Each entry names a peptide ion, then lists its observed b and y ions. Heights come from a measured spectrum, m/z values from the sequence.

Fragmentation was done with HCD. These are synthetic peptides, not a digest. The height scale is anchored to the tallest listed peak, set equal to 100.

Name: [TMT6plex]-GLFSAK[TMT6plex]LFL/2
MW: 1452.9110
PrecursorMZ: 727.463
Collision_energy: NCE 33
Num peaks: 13
287.192 17 b1
400.276 29 b2
531.839 47 b6++
547.344 22 b3
588.381 91 b7++
634.376 12 b4
661.915 100 b8++
705.413 10 b5
749.512 12 y4
820.549 9 y5
907.581 19 y6
1054.650 25 y7
1167.734 9 y8

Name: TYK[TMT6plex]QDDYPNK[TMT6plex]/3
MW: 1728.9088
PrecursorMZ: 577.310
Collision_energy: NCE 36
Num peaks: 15
265.118 5 b2
294.189 37 y3++
311.692 2 b3++
375.721 4 y4++
376.276 31 y1
433.234 7 y5++
490.319 37 y2
490.748 6 y6++
587.371 100 y3
622.376 14 b3
733.406 9 y8++
750.435 16 y4
865.462 12 y5
980.489 31 y6
1143.552 4 b7

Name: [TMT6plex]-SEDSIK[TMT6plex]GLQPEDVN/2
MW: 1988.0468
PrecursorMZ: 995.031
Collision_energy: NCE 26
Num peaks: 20
317.202 5 b1
446.245 8 b2
561.272 56 b3
573.251 50 y5
588.337 2 b7++
644.879 9 b8++
648.304 3 b4
701.310 7 y6
708.909 92 b9++
757.435 3 b10++
761.388 9 b5
821.956 22 b11++
871.416 3 y8
879.470 100 b12++
929.004 40 b13++
1118.646 7 b6
1228.673 3 y9
1288.751 6 b8
1416.810 15 b9
1428.790 5 y11

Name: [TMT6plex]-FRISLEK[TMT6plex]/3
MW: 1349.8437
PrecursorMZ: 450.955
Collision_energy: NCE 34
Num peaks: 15
267.173 46 b2++
323.716 4 b3++
367.232 16 b4++
376.276 72 y1
377.239 8 b1
423.774 7 b5++
487.813 5 y6++
488.295 36 b6++
505.318 100 y2
533.340 2 b2
618.402 28 y3
705.434 23 y4
733.456 1 b4
818.518 8 y5
975.582 2 b6

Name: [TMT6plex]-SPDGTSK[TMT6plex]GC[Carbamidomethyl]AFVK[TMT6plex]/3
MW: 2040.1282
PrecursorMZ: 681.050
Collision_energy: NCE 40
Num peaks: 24
317.202 100 b1
376.276 88 y1
475.344 35 y2
529.282 85 b3
566.324 11 b7++
586.303 8 b4
594.835 8 b8++
622.413 31 y3
634.383 12 y7++
674.850 19 b9++
677.899 15 y8++
687.351 10 b5
693.450 23 y4
710.369 22 b10++
728.423 6 y9++
756.934 76 y10++
774.383 8 b6
783.903 32 b11++
814.448 11 y11++
833.437 16 b12++
853.480 16 y5
862.974 67 y12++
910.502 44 y6
1419.730 2 b10

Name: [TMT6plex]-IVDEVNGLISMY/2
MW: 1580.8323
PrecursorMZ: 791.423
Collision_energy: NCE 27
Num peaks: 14
182.081 7 y1
313.122 15 y2
343.254 2 b1
400.154 10 y3
442.323 2 b2
513.238 3 y4
557.350 5 b3
686.392 11 b4
785.461 29 b5
899.504 20 b6
956.525 100 b7
1069.609 92 b8
1182.693 64 b9
1269.725 18 b10

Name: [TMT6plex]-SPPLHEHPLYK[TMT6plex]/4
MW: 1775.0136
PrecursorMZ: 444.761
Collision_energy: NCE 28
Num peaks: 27
270.173 2 y2++
317.202 14 b1
343.189 5 b7+++
375.242 30 y4++
375.540 4 b8+++
376.276 27 y1
381.229 13 b5++
384.884 6 y7+++
413.235 4 b9+++
414.255 7 b2
443.771 6 y5++
445.750 28 b6++
487.280 1 y10+++
508.292 4 y6++
514.280 84 b7++
539.339 100 y2
562.806 5 b8++
576.822 20 y7++
619.348 5 b9++
624.392 15 b4
633.364 5 y8++
652.423 12 y3
681.890 2 y9++
749.476 12 y4
761.451 4 b5
886.535 1 y5
890.493 10 b6

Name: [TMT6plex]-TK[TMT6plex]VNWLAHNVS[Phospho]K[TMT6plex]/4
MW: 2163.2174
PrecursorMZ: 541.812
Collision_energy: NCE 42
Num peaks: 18
331.218 2 b1
344.742 9 b2++
376.276 19 y1
394.276 10 b3++
447.226 1 y5++
451.297 92 b4++
470.287 3 b8+++
508.301 7 b9+++
543.274 4 y2
544.337 100 b5++
600.879 66 b6++
636.397 57 b7++
704.927 2 b8++
787.544 1 b3
901.587 4 b4
1087.666 2 b5
1200.750 1 b6
1271.788 1 b7

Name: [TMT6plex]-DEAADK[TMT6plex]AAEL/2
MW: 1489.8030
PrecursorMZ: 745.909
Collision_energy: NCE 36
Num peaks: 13
345.197 47 b1
474.240 38 b2
544.803 33 b6++
545.277 30 b3
580.322 53 b7++
615.840 54 b8++
680.361 68 b9++
731.341 100 b5
760.477 59 y5
875.504 10 y6
946.541 10 y7
1017.578 16 y8
1146.620 10 y9